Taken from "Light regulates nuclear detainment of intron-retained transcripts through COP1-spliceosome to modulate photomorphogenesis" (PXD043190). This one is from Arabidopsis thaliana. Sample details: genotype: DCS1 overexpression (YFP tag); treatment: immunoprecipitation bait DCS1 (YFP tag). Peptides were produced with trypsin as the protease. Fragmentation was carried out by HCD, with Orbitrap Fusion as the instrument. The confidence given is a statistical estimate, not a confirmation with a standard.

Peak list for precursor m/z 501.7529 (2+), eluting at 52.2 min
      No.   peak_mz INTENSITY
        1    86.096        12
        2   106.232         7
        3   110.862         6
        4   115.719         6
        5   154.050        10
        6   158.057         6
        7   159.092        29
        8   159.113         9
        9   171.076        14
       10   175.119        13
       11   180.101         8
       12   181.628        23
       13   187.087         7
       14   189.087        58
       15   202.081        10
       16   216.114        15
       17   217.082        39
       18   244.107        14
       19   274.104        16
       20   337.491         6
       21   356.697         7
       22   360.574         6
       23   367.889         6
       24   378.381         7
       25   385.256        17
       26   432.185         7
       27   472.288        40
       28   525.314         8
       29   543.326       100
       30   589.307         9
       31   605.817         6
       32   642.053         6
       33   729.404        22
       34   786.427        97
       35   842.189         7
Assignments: 175.119 [y1 +R]; 385.256 [y3 +PL]; 472.288 [y4 +S]; 543.326 [y5 +A]; 729.404 [y6 +W]; 786.427 [y7 +G]; 217.082 [b2 +SE]; 274.104 [b3 +G]; 525.314 [y5-H2O]; 189.087 [a2]; 216.114 [internal GW-CO]; 244.107 [internal GW]; 86.096 [imm(L/I)]; 159.092 [imm(W)]
Likeliest peptide: SEGWASPLR
Probability correct: 99%
Matched intensity: 74% | Backbone bonds with an ion: 6 of 8 | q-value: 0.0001 | Neutral mass: 1001.491 Da | Order not shown by the fragments: S1-E2, P7-L8